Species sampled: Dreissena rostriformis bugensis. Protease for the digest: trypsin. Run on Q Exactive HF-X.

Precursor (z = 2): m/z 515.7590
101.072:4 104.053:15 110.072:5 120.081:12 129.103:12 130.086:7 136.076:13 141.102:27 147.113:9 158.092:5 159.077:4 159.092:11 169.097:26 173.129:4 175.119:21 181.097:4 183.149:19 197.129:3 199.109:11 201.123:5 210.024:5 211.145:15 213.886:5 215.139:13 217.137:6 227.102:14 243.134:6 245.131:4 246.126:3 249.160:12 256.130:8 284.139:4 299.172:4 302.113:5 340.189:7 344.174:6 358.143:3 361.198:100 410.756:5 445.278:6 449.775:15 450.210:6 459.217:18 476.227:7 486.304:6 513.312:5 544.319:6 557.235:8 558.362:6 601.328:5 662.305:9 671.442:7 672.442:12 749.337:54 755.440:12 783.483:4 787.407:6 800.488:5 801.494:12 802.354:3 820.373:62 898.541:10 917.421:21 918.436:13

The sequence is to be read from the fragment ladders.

Precursor m/z 515.7590, charge 2+, neutral mass 1029.503 Da.

y series from the C-terminal end, starting value H2O + H+ (19.018):
y1 175.119: +156.101 = R
y2 361.198: +186.079 = W
y3 476.227: +115.029 = D
y4 662.305: +186.078 = W
y5 749.337: +87.032 = S
y6 820.373: +71.036 = A
y7 917.421: +97.048 = P
Beyond the last y ion, up to the whole peptide (MH+): 113.09 = L/I

The matched sequence, LPASWDWR, has a theoretical mass of 1029.503 Da. The steps do not tell L from I, so the letters chosen there are not shown by the ladders.

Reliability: almost certain
Assigned peaks: 175.119 = y1, 361.198 = y2, 476.227 = y3, 662.305 = y4, 749.337 = y5, 820.373 = y6, 917.421 = y7, 459.217 = y7^2, 211.145 = b2, 158.092 = y1-NH3, 344.174 = y2-NH3, 450.210 = y7-H2O^2, 183.149 = a2, 141.102 = int. PA-CO, 159.077 = int. AS, 169.097 = int. PA, 256.130 = int. PAS, 302.113 = int. WD, 557.235 = int. PASWD, 159.092 = immonium W